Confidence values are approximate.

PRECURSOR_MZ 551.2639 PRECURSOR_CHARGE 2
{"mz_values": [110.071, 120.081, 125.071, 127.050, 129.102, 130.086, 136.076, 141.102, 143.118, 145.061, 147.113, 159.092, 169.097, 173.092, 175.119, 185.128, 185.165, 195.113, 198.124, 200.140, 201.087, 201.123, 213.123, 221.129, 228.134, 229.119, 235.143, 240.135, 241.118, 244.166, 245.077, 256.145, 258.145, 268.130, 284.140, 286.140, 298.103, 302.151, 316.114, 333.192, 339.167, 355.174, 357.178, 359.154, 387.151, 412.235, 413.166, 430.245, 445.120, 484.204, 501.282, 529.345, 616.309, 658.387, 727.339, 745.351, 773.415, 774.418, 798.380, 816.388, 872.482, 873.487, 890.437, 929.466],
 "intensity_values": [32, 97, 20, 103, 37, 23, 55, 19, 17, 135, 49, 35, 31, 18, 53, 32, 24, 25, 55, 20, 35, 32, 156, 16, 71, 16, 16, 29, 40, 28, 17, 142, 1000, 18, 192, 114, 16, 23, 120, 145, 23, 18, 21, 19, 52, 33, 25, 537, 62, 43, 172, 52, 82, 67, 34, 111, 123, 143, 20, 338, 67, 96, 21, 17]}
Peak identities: y1-H2O = 129.102, y1-NH3 = 130.086, int AP-CO = 141.102, a1 = 145.061, y1 = 147.113, imm. W = 159.092, int AP = 169.097, int AE-CO = 173.092, int LA = 185.128, int AE = 201.087, int ED = 245.077, int PW-CO = 256.145, a2 = 258.145, b2-H2O = 268.130, int PW = 284.140, b2 = 286.140, int AED-H2O = 298.103, int AED = 316.114, y2 = 333.192, b3-H2O = 339.167, int APW = 355.174, b3 = 357.178, int AEDA = 387.151, y3-H2O = 412.235, int EDAP = 413.166, y3 = 430.245, y4 = 501.282, y5 = 616.309, y6-H2O = 727.339, y6 = 745.351, y7-H2O = 798.380, y7 = 816.388, y8 = 929.466
Rank 1: [+57.0215]-DLAEDAPWK 80%; alternatively D[+57.0215]LAEDAPWK 10%
The peaks do not settle the modification site.
Observed mass: 1100.513 Da

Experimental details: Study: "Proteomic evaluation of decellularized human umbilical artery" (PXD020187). Sample origin: Homo sapiens. Conditions of this sample: material: umbilical artery; treatment: native (not decellularized). The protease here was trypsin. The spectra come from LTQ, and fragmentation was by HCD.